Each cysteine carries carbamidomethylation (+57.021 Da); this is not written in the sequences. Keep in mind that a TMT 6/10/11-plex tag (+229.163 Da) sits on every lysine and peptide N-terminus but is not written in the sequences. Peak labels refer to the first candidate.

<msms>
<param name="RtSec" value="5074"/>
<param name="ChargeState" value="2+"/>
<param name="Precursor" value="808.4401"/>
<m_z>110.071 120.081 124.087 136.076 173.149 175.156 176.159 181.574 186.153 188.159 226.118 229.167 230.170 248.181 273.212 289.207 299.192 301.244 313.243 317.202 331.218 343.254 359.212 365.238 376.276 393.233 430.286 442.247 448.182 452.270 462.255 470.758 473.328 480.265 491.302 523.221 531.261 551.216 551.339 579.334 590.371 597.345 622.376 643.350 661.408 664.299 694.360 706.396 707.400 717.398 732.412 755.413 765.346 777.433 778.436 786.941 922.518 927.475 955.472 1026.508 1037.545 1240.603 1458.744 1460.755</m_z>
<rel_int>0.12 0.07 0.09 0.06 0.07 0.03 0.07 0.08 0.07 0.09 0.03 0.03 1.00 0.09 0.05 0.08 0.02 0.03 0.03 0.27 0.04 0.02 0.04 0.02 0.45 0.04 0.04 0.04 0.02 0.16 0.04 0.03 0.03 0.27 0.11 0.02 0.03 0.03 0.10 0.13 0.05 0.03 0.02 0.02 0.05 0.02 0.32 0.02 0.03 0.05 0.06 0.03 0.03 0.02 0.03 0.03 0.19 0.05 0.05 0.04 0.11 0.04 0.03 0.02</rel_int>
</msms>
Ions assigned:
imm F	120.08
imm Y	136.08
intact tag	230.17
a1	289.21
b1	317.20
y1	376.28
a2	452.27
b2-H2O	462.26
b2	480.27
y2	491.30
a3	551.34
b3	579.33
y3	590.37
y4	661.41
b4	694.36
y7	922.52
a7	927.48
b7	955.47
b8	1026.51
y8	1037.55
b10	1240.60
First choice: SYVN[Deamidated]GGFAVDK, probability 99%
Modifications: deamidation on N4; Elemental formula: C68[13C]8H116N14[15N]2O22; Monoisotopic mass: 1614.8659 Da; Error: -0.2 ppm; Intensity explained: 68%; Bond coverage: 8 of 10; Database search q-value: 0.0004; From protein: Excitatory amino acid transporter 3 (Slc1a1, P51906); Residues: 501-511; Species: Mus musculus; Measured neutral mass: 1614.866 Da; Order taken from the database: G5-F7

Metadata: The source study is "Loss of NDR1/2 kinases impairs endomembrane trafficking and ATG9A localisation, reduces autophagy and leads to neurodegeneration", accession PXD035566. Sampled organism(s): Mus musculus. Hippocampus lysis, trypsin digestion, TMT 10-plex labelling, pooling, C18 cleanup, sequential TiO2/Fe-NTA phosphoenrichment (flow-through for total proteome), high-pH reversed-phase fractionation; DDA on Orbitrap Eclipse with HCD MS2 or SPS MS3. The sample was digested using trypsin. Mass spectrometer: Orbitrap Eclipse. Fragmentation method: HCD.